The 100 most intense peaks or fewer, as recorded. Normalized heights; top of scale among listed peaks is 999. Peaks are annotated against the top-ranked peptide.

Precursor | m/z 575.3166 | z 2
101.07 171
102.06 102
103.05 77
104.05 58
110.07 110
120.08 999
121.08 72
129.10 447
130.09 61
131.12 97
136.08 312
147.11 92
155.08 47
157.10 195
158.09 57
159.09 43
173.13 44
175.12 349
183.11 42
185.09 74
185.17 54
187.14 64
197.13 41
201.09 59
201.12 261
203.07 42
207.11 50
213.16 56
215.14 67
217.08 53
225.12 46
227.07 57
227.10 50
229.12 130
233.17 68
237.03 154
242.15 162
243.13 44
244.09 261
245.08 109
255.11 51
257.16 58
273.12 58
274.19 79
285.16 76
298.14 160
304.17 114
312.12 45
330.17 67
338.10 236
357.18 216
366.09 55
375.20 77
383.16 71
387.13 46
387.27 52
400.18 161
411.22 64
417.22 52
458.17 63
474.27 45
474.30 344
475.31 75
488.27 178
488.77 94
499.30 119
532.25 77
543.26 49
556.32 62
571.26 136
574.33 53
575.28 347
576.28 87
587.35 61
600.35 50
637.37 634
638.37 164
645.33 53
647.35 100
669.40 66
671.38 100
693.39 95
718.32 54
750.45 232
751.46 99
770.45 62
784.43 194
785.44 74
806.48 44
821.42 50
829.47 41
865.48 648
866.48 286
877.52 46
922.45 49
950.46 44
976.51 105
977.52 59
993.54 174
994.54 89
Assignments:
- 101.07: Q immonium
- 129.10: a1
- 136.08: Y immonium
- 157.10: b1
- 158.09: y1-NH3
- 175.12: y1
- 257.16: a2
- 274.19: y2
- 285.16: b2
- 357.18: int(QDL)
- 383.16: b3-NH3
- 387.27: y3
- 400.18: b3
- 474.30: y4
- 475.31: y4 M+1
- 488.27: y8-H2O(2+)
- 488.77: y8-H2O(2+) M+1
- 637.37: y5
- 638.37: y5 M+1
- 750.45: y6
- 751.46: y6 M+1
- 865.48: y7
- 866.48: y7 M+1
- 976.51: y8-NH3
- 977.52: y8-NH3 M+1
- 993.54: y8
- 994.54: y8 M+1
Match: (carb)-LQDLYSIVR [near certain]
Mods: carbamylation on the N-terminus
Molecular formula: C51H84N14O16
Error: -0.3 ppm
Bonds covered: 8 of 8
Source protein: Collagen alpha-1(XVIII) chain (COL18A1, P39060)

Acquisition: Taxon: Homo sapiens. Sample details: material: bladder tissue; method: LC-MS/MS, Q Exactive HF. Digestion: trypsin. For these spectra the fragmentation method was HCD.